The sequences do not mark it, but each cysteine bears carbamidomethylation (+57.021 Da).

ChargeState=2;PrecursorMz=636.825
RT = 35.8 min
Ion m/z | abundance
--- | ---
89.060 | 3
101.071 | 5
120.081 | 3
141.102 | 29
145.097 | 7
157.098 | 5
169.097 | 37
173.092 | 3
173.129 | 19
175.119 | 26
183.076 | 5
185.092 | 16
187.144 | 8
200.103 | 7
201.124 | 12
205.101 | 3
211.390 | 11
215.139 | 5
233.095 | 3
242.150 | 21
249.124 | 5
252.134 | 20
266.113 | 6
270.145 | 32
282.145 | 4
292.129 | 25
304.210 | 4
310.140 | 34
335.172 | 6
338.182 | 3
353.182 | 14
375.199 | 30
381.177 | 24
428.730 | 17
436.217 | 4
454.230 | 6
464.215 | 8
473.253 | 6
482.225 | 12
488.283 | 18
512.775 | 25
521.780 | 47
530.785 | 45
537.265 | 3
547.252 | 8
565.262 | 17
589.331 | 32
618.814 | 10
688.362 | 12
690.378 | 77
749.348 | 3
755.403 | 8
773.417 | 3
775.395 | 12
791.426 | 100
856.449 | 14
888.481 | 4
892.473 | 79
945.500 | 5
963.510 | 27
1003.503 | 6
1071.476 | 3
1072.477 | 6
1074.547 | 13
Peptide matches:
#1 [Gln->pyro-Glu]-QTPATTTTLAER	very high
Modifications: cyclisation to pyroglutamate on the N-terminus
Calculated monoisotopic mass: 1271.6357 Da
Backbone bonds with an ion: 9 of 11
Protein match: Slr1557 protein (slr1557, P74588)
Residues: 24-35
Organism: Synechocystis sp.
Observed mass: 1271.635 Da
Peak identities: 175.119 y1 +R; 375.199 y3 +AE; 488.283 y4 +L; 589.331 y5 +T; 690.378 y6 +T; 791.426 y7 +T; 892.473 y8 +T; 963.510 y9 +A; 530.785 y10²⁺ +P; 310.140 b3 +[Gln->pyro-Glu]-QTP; 381.177 b4 +A; 482.225 b5 +T; 773.417 y7-H2O; 945.500 y9-H2O; 473.253 y9-H2O²⁺; 521.780 y10-H2O²⁺; 292.129 b3-H2O; 464.215 b5-H2O; 565.262 b6-H2O; 185.092 a2; 282.145 a3; 353.182 a4; 454.230 a5; 141.102 int(PA-CO); 145.097 int(AT-CO); 169.097 int(PA); 173.092 int(AT); 187.144 int(TL-CO); 215.139 int(TL); 252.134 int(TPA-H2O); 270.145 int(TPA); 101.071 imm. Q

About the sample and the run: The biological material was derived from Synechocystis sp. PCC 6803 substr. GT-I. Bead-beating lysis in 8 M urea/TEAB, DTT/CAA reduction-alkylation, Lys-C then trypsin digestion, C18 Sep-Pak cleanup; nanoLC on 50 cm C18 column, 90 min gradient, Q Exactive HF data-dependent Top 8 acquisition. Recorded for this sample: strain: PCC 6803 substrain GT-I; material: cells; medium: BG-11; setting: turbidostat photobioreactor, artificial day-night light regime, 7% CO2. The proteins were cleaved with trypsin. Setup: Q Exactive HF, HCD.